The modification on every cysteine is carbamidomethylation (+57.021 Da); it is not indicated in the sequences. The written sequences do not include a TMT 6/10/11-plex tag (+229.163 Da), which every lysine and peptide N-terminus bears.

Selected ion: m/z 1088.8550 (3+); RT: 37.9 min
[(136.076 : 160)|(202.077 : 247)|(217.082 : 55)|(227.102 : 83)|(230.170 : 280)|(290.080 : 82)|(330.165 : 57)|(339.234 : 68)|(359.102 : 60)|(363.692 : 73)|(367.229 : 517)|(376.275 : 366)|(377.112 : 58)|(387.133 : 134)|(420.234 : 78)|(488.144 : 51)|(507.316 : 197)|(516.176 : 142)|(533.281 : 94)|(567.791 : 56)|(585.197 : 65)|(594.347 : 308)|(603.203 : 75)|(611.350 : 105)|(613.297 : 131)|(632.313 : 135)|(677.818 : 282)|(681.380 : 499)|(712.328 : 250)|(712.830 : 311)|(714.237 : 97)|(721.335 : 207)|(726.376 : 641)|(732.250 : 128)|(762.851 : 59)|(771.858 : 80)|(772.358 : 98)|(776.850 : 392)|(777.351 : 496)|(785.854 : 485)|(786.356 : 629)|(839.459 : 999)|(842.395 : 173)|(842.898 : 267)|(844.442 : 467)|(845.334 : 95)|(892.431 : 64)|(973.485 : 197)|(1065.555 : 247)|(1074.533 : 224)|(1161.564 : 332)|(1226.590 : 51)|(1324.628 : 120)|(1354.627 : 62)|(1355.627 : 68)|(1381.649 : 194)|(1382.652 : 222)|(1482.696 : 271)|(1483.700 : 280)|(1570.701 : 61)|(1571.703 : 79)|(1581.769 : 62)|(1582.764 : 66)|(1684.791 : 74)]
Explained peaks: 376.275 -> y1 +K, 507.316 -> y2 +M, 594.347 -> y3 +S, 681.380 -> y4 +S, 844.442 -> y5 +Y, 973.485 -> y6 +E, 1074.533 -> y7 +T, 1161.564 -> y8 +S, 1324.628 -> y9 +Y, 1381.649 -> y10 +G, 1482.696 -> y11 +T, 1581.769 -> y12 +V, 367.229 -> b1 +H, 611.350 -> b3 +PF, 726.376 -> b4 +D, 363.692 -> b4++, 839.459 -> b5 +L, 420.234 -> b5++, 1065.555 -> b7 +PE, 533.281 -> b7++, 613.297 -> b8++ +C, 1354.627 -> b9 +E, 677.818 -> b9++, 721.335 -> b10++ +S, 1570.701 -> b11 +E, 785.854 -> b11++, 842.395 -> b12++ +L, 712.328 -> b10-H2O++, 776.850 -> b11-H2O++, 339.234 -> a1, 217.082 -> int. ES, 227.102 -> int. PE, 290.080 -> int. EC, 330.165 -> int. SEL, 359.102 -> int. CES-H2O, 377.112 -> int. CES, 387.133 -> int. PEC, 516.176 -> int. PECE, 603.203 -> int. PECES, 732.250 -> int. PECESE, 136.076 -> Imm-Y, 230.170 -> cleaved tag, 712.830 -> b10-H2O++ 13C, 777.351 -> b11-H2O++ 13C, 786.356 -> b11++ 13C, 842.898 -> b12++ 13C, 1355.627 -> b9 13C, 1382.652 -> y10 13C, 1483.700 -> y11 13C, 1571.703 -> b11 13C, 1582.764 -> y12 13C
Peptide: HPFDLPECESELVTGYSTEYSSMK [0.99]
PTMs: only the fixed ones; Monoisotopic mass: 3263.5408 Da; Neutral mass: 3263.543 Da; Residues the ladder does not order: P2-F3, P6-E7

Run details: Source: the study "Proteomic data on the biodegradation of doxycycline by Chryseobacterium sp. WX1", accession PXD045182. Source species: Chryseobacterium sp. P567. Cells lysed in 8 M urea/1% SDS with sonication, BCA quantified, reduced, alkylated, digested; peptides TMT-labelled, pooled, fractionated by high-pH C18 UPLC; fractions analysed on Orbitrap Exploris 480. Conditions of this sample: strain: WX1; material: cells; time: 24 h; medium: doxycycline degradation medium. The digestion used trypsin. Fragmentation by HCD; spectra measured on Orbitrap Exploris 480.